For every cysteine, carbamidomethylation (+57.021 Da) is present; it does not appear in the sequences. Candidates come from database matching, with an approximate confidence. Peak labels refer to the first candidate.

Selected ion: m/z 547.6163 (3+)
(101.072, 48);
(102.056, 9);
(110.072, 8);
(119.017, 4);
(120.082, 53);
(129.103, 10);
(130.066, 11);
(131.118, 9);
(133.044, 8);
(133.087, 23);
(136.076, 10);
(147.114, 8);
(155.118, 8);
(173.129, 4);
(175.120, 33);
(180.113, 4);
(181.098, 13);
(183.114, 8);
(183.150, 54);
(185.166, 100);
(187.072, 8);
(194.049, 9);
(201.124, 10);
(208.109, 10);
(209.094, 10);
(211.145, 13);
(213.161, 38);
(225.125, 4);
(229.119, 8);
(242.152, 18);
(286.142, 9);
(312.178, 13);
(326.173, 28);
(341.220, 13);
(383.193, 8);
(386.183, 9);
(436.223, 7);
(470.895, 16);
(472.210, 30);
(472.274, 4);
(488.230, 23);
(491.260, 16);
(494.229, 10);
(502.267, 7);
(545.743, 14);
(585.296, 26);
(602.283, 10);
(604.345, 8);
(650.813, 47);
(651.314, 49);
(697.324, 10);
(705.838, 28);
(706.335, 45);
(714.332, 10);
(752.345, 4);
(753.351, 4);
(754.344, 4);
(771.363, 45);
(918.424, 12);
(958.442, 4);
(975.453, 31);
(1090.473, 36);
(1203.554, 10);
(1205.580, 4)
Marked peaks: [(101.07, "immonium Q"), (102.06, "immonium E"), (110.07, "immonium H"), (120.08, "immonium F"), (133.04, "immonium C(cam)"), (175.12, "y1"), (183.15, "PL-CO internal"), (185.17, "a2"), (187.07, "GE internal"), (201.12, "LD-CO internal"), (211.15, "PL internal"), (213.16, "b2"), (229.12, "LD internal"), (242.15, "LQ internal"), (286.14, "LDG internal"), (312.18, "y2"), (326.17, "PLD internal"), (341.22, "b3"), (383.19, "PLDG internal"), (386.18, "y6^2"), (472.21, "y3"), (488.23, "y8^2"), (545.74, "y9^2"), (585.30, "y4"), (602.28, "y10^2"), (650.81, "y11^2"), (651.31, "y11^2 iso1"), (705.84, "y12-H2O^2"), (706.34, "y12-NH3^2"), (714.33, "y5"), (753.35, "y6-H2O"), (754.34, "y6-NH3"), (771.36, "y6"), (918.42, "y7"), (975.45, "y8"), (1090.47, "y9"), (1203.55, "y10")]
Candidates: {"VLQPLDGFGELCHR": 0.99}
Modifications: only the fixed ones | Formula: C72H113N21O21S | Monoisotopic mass: 1639.8141 Da | Precursor error: +7.9 ppm | Bonds covered: 12 of 13 | Neutral mass: 1639.827 Da

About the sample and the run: Sample origin: Homo sapiens. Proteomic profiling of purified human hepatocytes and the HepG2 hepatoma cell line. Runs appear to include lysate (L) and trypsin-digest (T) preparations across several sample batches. The sample: method: Q Exactive, LC-MS/MS. Fragmentation used: HCD.